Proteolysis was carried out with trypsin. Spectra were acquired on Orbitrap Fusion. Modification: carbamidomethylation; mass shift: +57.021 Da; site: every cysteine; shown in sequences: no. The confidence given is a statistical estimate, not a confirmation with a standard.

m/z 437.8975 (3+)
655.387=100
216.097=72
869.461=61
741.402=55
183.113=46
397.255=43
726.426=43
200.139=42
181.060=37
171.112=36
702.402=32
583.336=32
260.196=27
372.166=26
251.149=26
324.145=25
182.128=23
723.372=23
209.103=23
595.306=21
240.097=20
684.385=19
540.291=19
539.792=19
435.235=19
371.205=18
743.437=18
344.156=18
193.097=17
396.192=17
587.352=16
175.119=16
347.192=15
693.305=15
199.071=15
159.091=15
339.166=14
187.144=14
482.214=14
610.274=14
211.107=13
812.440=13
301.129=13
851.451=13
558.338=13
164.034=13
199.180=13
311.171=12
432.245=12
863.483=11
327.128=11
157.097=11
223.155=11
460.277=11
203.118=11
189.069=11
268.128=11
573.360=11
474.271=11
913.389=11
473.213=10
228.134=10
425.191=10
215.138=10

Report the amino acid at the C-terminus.
K (lysine).

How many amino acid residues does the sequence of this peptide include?
Number of residues: 12.

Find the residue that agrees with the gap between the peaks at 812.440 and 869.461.
The interval measures 57.021 and matches glycine (G), residue mass 57.021.

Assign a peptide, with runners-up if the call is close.
SQQVGAGTWHLK (very strong)

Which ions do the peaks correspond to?
159.091 (imm. W) | 199.071 (b2-NH3) | 216.097 (b2) | 228.134 (internal VGA) | 260.196 (y2) | 327.128 (b3-NH3) | 344.156 (b3) | 371.205 (y6^2+) | 397.255 (y3) | 425.191 (internal TWH) | 435.235 (y8^2+) | 482.214 (internal GTWH) | 539.792 (y10-H2O^2+) | 540.291 (y10-H2O^2+ iso1) | 583.336 (y4) | 684.385 (y5) | 741.402 (y6) | 812.440 (y7) | 851.451 (y8-H2O) | 869.461 (y8)

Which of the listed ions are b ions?
b2 and b3.

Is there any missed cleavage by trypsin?
None.